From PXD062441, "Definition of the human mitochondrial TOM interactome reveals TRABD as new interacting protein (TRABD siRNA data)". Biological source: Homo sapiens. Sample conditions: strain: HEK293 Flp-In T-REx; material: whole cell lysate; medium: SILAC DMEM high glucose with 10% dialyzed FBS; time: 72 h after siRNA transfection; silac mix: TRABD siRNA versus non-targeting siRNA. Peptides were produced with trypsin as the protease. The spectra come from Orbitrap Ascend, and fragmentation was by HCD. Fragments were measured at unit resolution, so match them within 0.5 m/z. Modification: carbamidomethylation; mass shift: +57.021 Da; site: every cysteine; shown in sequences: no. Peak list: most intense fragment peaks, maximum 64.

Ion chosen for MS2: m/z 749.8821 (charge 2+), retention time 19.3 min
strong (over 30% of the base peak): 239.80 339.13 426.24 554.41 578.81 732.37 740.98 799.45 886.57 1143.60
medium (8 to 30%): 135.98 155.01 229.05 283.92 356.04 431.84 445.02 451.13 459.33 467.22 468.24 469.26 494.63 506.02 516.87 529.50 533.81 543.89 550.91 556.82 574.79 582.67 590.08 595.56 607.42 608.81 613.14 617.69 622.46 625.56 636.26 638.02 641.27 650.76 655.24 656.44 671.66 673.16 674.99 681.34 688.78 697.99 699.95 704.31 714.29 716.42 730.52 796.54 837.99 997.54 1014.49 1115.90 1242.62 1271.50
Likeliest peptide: QQVEQSSASQTGIK[Label:13C(6)15N(2)] - secure
PTMs: a heavy SILAC label on K14
Chemical formula: C54[13C]6H103N17[15N]2O25
Matched intensity: 37%
Cleavages seen: 9 of 13
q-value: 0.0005
Protein: Serine/threonine-protein kinase WNK1 (WNK1, Q9H4A3)
Protein's organism: Homo sapiens
Precursor neutral mass: 1497.750 Da
Residues the ladder does not order: S7-A8, T11-I13
Ion assignments: 155.01 [y1], 229.05 [a2], 339.13 [b3-NH3], 426.24 [y4], 467.22 [b4-H2O], 554.41 [y5], 641.27 [y6], 740.98 [parent-H2O^2], 799.45 [y8], 886.57 [y9], 997.54 [y10-NH3], 1014.49 [y10], 1143.60 [y11], 1242.62 [y12]